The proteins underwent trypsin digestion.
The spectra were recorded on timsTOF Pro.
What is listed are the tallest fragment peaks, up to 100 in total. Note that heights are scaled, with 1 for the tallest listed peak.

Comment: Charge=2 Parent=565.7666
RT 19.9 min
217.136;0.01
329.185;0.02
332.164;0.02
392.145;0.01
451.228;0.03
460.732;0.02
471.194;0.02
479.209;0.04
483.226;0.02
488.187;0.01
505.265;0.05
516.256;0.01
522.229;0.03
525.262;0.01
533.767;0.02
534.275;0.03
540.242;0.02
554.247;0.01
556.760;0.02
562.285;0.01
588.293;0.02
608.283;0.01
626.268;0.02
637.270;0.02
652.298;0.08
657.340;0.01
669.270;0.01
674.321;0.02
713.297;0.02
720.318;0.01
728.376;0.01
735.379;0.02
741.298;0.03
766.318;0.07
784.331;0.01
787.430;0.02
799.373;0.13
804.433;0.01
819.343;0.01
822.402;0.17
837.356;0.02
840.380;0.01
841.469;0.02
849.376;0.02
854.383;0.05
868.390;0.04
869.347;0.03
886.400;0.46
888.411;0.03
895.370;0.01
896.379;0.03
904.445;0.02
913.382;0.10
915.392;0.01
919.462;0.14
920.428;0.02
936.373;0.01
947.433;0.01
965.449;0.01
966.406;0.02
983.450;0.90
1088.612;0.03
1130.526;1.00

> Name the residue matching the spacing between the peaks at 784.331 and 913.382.
That is a gap of 129.051, so it matches glutamate (E) (residue mass 129.043).

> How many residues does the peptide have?
Number of residues: 10.

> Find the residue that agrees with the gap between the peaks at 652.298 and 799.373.
The residue mass of phenylalanine (F) is 147.068, which matches the gap of 147.075.

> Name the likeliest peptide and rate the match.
{"FPSFM[Oxidation]SAEAK": "99%"}

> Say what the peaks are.
- 217.136: a2
- 329.185: y3-H2O
- 332.164: b3
- 483.226: y9-H2O++
- 505.265: y5
- 533.767: precursor-CH4SO++
- 556.760: precursor-H2O++
- 626.268: b5
- 637.270: int PSFM[Oxidation]SA
- 652.298: y6
- 713.297: b6
- 766.318: b7-H2O
- 784.331: b7
- 799.373: y7
- 822.402: y8-CH4SO
- 849.376: b8-CH4SO
- 868.390: y8-H2O
- 886.400: y8
- 895.370: b8-H2O
- 913.382: b8
- 919.462: y9-CH4SO
- 965.449: y9-H2O
- 966.406: b9-H2O
- 983.450: y9
- 1130.526: precursor